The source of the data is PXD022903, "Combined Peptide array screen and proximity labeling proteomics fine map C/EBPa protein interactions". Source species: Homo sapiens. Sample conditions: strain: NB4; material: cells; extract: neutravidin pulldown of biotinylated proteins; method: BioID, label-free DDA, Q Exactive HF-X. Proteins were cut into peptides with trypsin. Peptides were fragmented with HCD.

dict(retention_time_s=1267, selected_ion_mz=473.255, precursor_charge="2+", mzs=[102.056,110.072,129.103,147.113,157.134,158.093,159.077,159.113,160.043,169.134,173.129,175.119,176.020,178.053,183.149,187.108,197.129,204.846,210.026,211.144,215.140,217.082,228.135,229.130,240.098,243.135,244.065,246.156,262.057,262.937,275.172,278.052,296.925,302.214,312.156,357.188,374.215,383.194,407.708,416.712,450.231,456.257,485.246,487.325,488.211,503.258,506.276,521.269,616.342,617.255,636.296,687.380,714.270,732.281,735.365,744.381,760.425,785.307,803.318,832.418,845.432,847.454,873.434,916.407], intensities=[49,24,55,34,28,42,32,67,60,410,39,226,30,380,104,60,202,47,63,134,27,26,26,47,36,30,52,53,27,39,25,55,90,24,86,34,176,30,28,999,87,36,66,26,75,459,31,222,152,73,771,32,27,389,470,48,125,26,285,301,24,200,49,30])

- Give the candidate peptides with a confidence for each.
  #1 IPVDASTSR 99%

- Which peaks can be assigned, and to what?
  416.71 -> y8^2, 636.30 -> y6, 735.37 -> y7, 503.26 -> y5-H2O, 169.13 -> internal-PV-CO, 832.42 -> y8, 175.12 -> y1, 521.27 -> y5, 197.13 -> internal-PV, 211.14 -> b2, 183.15 -> a2, 450.23 -> y4, 312.16 -> internal-PVD, 158.09 -> y1-NH3, 159.08 -> internal-AS, 383.19 -> internal-PVDA, 407.71 -> y8-H2O^2
Another precursor seems to contribute: SREDEDALEQAR/3 at m/z 473.56, with 246.16 -> y2, 374.22 -> y3, 488.21 -> b4, 616.34 -> y5, 617.26 -> b5, 687.38 -> y6, 732.28 -> b6, 803.32 -> b7, 916.41 -> b8